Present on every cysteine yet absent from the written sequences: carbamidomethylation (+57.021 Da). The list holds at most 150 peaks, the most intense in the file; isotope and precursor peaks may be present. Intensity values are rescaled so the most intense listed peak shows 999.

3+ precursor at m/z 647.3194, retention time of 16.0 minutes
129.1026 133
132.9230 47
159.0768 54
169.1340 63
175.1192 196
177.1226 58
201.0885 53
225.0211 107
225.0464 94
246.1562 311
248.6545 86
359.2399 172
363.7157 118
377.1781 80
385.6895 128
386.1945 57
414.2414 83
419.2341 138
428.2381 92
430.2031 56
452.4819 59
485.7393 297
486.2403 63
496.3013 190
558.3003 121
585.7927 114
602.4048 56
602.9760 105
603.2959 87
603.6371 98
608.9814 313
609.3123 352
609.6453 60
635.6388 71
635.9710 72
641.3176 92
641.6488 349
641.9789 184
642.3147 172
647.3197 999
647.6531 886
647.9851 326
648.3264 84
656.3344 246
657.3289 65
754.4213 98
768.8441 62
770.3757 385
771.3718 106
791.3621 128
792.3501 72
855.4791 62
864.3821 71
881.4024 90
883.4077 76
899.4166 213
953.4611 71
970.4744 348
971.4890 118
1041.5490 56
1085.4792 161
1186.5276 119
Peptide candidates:
1. DGTRKPVTDAENCHLAR (0.99)
Mods: only the fixed ones
Monoisotopic mass: 1938.9330 Da
Share of listed intensity explained: 81%
Bond coverage: 13 of 16
Measured neutral mass: 1938.936 Da
Fragment matches: 647.3197 precursor+++ | 647.6531 precursor+++ 13C | 770.3757 y(6) | 609.3123 y(16)+++ 13C | 641.6488 precursor-NH3+++ | 970.4744 precursor++ | 647.9851 precursor+++ 13C2 | 608.9814 y(16)+++ | 246.1562 y(2) | 485.7393 y(8)++ | 656.3344 y(5) | 899.4166 y(7) | 175.1192 y(1) | 496.3013 y(4) | 641.9789 precursor-NH3+++ 13C | 642.3147 precursor-NH3+++ 13C2 | 359.2399 y(3) | 1085.4792 y(9) | 419.2341 b(8)-H2O++ | 385.6895 y(6)++ | 791.3621 b(14)++ | 558.3003 b(5) | 1186.5276 y(10) | 585.7927 b(11)++ | 754.4213 b(7) | 641.3176 precursor-H2O+++ | 428.2381 b(8)++ | 881.4024 y(7)-H2O | 248.6545 y(4)++ | 377.1781 y(6)-NH3++ | 883.4077 b(16)++ | 953.4611 b(9)-NH3 | 486.2403 y(8)++ 13C | 855.4791 b(8) | 609.6453 y(16)+++ 13C2 | 386.1945 y(6)++ 13C | 1041.5490 b(10) | 430.2031 b(4) | 159.0768 internal-GT | 201.0885 internal-AE

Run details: Organism of origin: Homo sapiens. The sample: material: conditioned medium; extract: GFP-trap immunoprecipitation after DTBP cross-linking. Peptides were produced with trypsin as the protease. Data were collected with HCD fragmentation on Q Exactive HF.